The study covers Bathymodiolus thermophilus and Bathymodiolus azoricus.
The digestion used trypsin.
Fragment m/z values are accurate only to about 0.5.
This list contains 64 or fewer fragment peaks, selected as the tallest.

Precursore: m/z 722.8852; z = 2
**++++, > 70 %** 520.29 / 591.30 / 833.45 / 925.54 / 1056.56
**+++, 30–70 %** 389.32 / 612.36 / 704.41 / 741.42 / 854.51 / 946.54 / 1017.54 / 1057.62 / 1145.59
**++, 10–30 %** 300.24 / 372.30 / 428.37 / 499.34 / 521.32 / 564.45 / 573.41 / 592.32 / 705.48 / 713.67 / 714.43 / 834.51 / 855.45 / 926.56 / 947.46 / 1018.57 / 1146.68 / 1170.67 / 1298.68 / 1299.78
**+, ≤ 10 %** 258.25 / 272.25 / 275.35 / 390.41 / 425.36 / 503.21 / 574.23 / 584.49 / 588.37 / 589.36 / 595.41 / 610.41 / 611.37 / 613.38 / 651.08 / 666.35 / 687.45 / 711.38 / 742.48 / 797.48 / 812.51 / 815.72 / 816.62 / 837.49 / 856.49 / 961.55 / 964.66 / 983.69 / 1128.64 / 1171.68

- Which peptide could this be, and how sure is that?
  LWQALEIAMNQK 0.99

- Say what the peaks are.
  258.25: y2-NH3
272.25: a2
275.35: y2
300.24: b2
372.30: y3-NH3
389.32: y3
390.41: y3+i
428.37: b3
499.34: b4
503.21: y4-NH3
520.29: y4
521.32: y4+i
564.45: y10-H2O^2
573.41: y10^2 or y5-H2O
584.49: a5
591.30: y5
592.32: y5+i
595.41: b5-NH3
612.36: b5
613.38: b5+i
666.35: y11^2
687.45: y6-NH3
704.41: y6
705.48: y6+i
741.42: b6
742.48: b6+i
833.45: y7
834.51: y7+i
837.49: b7-NH3
854.51: b7
855.45: b7+i
925.54: b8
926.56: b8+i
946.54: y8
947.46: y8+i
1017.54: y9
1018.57: y9+i
1056.56: b9
1057.62: b9+i
1128.64: y10-NH3
1145.59: y10
1146.68: y10+i
1170.67: b10
1171.68: b10+i
1298.68: b11
1299.78: b11+i

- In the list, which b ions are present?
  b2, b3, b4, b5, b6, b7, b8, b9, b10 and b11.